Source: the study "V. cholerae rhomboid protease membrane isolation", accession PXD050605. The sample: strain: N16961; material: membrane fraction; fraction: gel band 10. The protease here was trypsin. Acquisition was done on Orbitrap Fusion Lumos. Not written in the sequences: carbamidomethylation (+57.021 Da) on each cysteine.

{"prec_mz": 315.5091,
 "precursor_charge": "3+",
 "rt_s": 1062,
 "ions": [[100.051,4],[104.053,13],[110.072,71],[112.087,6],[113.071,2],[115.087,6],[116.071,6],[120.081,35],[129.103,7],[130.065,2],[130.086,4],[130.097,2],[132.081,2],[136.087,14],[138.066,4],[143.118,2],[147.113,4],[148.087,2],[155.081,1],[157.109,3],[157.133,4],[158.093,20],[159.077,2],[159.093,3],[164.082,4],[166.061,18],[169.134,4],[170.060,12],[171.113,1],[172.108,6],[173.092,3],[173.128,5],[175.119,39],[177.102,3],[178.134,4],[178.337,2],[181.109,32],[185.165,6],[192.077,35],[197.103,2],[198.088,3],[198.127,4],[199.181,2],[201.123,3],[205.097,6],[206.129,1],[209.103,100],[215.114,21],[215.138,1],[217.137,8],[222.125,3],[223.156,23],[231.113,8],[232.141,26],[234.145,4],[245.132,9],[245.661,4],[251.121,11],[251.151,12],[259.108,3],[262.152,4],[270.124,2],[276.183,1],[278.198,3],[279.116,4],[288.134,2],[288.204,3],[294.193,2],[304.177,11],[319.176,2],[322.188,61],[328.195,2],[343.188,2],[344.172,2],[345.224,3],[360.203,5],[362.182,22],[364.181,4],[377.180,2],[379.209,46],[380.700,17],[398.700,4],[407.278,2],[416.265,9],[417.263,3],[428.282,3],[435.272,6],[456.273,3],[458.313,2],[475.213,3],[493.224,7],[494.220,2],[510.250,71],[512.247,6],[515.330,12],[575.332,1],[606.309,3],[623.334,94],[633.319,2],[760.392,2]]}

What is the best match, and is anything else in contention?
LAHIMFGR
Confidence in the match: confident, 99%

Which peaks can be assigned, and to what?
y1+ +R (175.119), y2+ +G (232.141), y3+ +F (379.209), y4+ +M (510.250), y5+ +I (623.334), y6+ +H (760.392), y6++ (380.700), b3+ +LAH (322.188), b4+ +I (435.272), y1-H2O+ (157.109), y1-NH3+ (158.093), y2-NH3+ (215.114), y3-NH3+ (362.182), y4-NH3+ (493.224), y5-NH3+ (606.309), b3-H2O+ (304.177), b4-H2O+ (417.263), a2+ (157.133), a3+ (294.193), a4+ (407.278), internal FG-CO (177.102), internal AH-CO (181.109), internal FG (205.097), internal AH (209.103), internal IM-CO (217.137), internal HI-CO (223.156), internal IM (245.132), internal MF-CO (251.121), internal HI (251.151), internal MF (279.116), Imm-M (104.053), Imm-H (110.072), Imm-R-NH3 (112.087), Imm-F (120.081)

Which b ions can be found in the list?
b3 and b4.

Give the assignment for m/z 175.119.
The peak at m/z 175.119 comes from y1+, that is, the last residue (R), charge 1+.

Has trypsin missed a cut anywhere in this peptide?
None present.

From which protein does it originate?
Poly(A) polymerase I (pcnB, Q9KUC8), residues 98 to 105.